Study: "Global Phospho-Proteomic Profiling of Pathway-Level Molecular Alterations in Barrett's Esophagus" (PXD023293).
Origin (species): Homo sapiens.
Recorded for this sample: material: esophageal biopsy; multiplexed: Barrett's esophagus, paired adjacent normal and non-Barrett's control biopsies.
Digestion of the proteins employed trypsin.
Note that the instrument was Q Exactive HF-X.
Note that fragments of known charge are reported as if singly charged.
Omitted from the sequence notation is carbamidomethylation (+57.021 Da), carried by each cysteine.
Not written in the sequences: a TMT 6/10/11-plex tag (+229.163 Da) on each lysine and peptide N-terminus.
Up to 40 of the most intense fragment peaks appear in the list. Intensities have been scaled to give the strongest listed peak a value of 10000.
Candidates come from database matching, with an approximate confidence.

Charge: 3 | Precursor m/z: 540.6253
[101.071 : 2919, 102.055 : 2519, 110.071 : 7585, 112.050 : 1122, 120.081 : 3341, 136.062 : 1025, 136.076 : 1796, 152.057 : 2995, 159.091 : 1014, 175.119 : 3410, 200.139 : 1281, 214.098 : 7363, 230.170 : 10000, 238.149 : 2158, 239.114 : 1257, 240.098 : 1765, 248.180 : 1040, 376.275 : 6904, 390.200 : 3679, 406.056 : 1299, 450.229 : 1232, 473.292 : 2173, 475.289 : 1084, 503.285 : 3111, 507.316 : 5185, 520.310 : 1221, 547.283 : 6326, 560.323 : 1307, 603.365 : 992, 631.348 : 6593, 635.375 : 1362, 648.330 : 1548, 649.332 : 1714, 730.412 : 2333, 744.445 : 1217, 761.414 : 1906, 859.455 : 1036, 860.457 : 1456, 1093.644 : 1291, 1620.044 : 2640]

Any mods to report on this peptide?
Nope.

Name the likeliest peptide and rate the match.
CIQVEITPTSSR (99%)

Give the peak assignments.
whole tag at 230.170, b3 at 631.348, y5 at 547.283, b1 at 390.200, y1 at 175.119, b2 at 503.285, immonium Q at 101.071, immonium E at 102.055, b4 at 730.412, y7 at 761.414, y6 at 648.330, y4 at 450.229, a2 at 475.289, b5 at 859.455

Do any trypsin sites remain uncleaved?
Zero.

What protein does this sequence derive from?
Hyccin (HYCC1, Q9BYI3), residues 300 to 311.

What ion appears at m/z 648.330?
It is y6 at m/z 648.330: the last 6 residues (TPTSSR), charge 1+.

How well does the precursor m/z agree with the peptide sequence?
The deviation from the calculated m/z of 540.6257 is -0.7 ppm.